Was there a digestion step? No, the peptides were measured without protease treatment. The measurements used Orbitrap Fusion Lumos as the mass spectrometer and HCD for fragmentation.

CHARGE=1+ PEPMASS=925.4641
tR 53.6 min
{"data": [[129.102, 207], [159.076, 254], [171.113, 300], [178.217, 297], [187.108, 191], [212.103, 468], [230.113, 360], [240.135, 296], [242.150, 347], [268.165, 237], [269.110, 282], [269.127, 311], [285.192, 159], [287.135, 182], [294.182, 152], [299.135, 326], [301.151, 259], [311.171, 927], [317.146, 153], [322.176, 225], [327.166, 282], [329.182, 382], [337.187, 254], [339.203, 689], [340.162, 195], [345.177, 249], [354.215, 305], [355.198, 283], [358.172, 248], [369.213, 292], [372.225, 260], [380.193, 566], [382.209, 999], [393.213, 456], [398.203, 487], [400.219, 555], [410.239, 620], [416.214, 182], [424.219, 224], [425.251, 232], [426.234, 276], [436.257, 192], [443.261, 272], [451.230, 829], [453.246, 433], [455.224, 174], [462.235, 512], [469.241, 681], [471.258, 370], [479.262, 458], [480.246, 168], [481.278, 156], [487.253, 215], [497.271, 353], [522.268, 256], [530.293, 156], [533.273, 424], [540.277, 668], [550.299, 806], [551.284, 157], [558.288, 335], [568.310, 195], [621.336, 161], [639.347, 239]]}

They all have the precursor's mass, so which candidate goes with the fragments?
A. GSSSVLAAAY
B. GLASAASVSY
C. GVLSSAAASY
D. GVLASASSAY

B
Tally of matched b and y ions: 0 for A, 7 for B, 1 for C and 0 for D.

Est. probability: 99%
Fragment ions: {"y2": 269.110, "b2": 171.113, "b3": 242.150, "b4": 329.182, "b5": 400.219, "b6": 471.258, "b7": 558.288, "b5-H2O": 382.209, "b6-H2O": 453.246, "b7-H2O": 540.277, "b8-H2O": 639.347, "a5": 372.225, "a6": 443.261, "a7": 530.293, "internal ASA-H2O": 212.103, "internal ASA": 230.113, "internal ASAA": 301.151, "internal SAAS": 317.146, "internal ASVS": 345.177}